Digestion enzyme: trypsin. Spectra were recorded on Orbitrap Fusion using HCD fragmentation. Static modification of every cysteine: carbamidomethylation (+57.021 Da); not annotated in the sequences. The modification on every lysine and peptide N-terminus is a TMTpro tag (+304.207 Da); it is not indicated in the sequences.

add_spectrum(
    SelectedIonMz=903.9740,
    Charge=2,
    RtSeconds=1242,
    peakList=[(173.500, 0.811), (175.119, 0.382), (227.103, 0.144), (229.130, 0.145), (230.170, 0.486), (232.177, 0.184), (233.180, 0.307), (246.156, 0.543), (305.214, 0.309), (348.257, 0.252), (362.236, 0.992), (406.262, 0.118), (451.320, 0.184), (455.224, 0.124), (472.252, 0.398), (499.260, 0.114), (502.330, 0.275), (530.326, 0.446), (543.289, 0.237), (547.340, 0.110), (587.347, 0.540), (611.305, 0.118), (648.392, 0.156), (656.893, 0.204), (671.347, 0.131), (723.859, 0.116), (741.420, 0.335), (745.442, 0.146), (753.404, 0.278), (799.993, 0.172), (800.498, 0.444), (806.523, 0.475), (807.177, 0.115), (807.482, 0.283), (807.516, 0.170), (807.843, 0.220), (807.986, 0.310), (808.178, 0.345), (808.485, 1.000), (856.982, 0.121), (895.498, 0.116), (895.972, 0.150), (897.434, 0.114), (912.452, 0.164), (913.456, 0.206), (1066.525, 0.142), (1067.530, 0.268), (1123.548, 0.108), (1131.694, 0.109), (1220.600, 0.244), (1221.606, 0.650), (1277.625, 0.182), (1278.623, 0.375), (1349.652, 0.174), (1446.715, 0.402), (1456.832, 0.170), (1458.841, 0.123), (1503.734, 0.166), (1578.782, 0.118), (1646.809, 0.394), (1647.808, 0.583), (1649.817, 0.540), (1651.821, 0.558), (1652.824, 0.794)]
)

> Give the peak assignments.
y1 = 175.12 | y2-NH3 = 229.13 | y2 = 246.16 | cleaved tag = 305.21 | b1 = 362.24 | y4-NH3 = 455.22 | y4 = 472.25 | a3 = 502.33 | b3 = 530.33 | y5 = 543.29 | b4 = 587.35 | y7 = 671.35 | b6 = 741.42 | b8 = 895.50 | y10 = 912.45 | y12 = 1066.53 | y13 = 1123.55 | y14 = 1220.60 | y15 = 1277.63

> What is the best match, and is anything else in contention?
GPAGPGPGPGSGAAPEAR
Assignment confidence: 0.99